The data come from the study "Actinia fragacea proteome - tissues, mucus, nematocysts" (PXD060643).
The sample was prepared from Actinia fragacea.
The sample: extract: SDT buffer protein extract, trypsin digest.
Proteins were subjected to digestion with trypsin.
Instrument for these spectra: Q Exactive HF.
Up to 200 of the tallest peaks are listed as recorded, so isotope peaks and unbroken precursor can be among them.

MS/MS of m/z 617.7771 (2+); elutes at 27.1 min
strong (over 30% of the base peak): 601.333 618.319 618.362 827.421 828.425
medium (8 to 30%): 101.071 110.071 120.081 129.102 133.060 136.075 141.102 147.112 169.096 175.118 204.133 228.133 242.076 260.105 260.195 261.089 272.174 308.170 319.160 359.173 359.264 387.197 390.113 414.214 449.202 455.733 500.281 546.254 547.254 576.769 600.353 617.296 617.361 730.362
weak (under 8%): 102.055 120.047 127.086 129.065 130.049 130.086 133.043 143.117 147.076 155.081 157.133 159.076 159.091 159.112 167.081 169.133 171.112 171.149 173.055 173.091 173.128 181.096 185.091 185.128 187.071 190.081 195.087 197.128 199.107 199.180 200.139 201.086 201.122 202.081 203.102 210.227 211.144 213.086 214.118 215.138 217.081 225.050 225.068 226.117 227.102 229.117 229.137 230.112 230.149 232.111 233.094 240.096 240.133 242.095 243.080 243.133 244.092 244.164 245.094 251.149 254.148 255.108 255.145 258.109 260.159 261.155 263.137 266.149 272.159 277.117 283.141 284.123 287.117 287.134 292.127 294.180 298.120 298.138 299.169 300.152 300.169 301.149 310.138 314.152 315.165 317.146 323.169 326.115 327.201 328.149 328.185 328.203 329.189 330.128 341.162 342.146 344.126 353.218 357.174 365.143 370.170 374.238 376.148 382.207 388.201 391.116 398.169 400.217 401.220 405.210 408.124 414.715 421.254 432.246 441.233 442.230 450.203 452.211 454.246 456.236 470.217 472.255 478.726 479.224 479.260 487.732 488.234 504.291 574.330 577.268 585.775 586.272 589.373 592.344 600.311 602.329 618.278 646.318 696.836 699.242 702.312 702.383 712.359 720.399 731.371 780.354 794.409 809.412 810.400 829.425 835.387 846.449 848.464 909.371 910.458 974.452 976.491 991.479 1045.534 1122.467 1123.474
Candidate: EMM(+15.99)PETLPDR (confident)
Modifications: oxidation on M3
Formula: C50H83N13O19S2
Monoisotopic mass: 1233.5370 Da
Precursor error: +2.2 ppm
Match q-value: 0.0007
Neutral mass: 1233.540 Da
Order taken from the database: E1-M2, P8-D9
Assigned peaks: 102.06 a1, 175.12 y1, 233.09 a2, 261.09 b2, 310.14 PET-H2O internal, 328.15 PET internal, 344.13 b3-CH4SO, 357.17 y6-NH3++, 370.17 y3-NH3, 387.20 y3, 388.20 y3 M+1, 390.11 b3-H2O, 391.12 b3-H2O M+1, 405.21 y7-H2O++, 408.12 b3, 414.21 y7++, 414.72 y7++ M+1, 441.23 PETL internal, 455.73 y8-CH4SO++, 456.24 y8-CH4SO++ M+1, 478.73 y8-H2O++, 479.22 y8-H2O++ M+1, 487.73 y8++, 500.28 y4, 585.78 precursor-CH4SO++, 586.27 precursor-CH4SO++ M+1, 601.33 y5, 712.36 y6-H2O, 730.36 y6, 731.37 y6 M+1, 809.41 y7-H2O, 810.40 y7-NH3, 827.42 y7, 828.43 y7 M+1, 829.43 y7 M+2, 910.46 y8-CH4SO, 974.45 y8